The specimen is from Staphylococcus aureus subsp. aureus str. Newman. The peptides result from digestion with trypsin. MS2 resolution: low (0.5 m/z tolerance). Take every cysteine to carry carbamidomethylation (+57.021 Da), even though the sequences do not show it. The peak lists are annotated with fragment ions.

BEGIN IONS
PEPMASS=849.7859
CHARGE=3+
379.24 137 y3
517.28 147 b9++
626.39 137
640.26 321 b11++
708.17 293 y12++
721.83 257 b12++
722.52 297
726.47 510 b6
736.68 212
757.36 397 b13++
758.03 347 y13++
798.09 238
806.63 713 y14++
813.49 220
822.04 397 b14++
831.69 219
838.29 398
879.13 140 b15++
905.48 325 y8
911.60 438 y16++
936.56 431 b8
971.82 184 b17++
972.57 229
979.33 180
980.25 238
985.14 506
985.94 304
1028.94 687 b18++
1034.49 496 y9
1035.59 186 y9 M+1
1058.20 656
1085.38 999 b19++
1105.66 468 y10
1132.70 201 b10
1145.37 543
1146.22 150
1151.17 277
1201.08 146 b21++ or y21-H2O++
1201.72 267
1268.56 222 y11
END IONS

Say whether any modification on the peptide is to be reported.
No.

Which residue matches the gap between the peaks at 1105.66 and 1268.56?
The difference is 162.90, which corresponds to tyrosine (Y), residue mass 163.06.

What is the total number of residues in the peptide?
22 amino acid residues.

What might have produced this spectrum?
QRVWGVPLPVFYAENGEIIMTK
Estimated probability: 99%

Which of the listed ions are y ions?
y3, y8, y9, y10, y11, y12, y13, y14 and y16.

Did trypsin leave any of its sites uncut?
Yes; the enzyme missed 1, after R2.

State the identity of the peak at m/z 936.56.
m/z 936.56 is b8: the first 8 residues (QRVWGVPL), charge 1+.

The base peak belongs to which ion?
m/z 1085.38 is assigned as b19++, that is, the first 19 residues (QRVWGVPLPVFYAENGEII), charge 2+.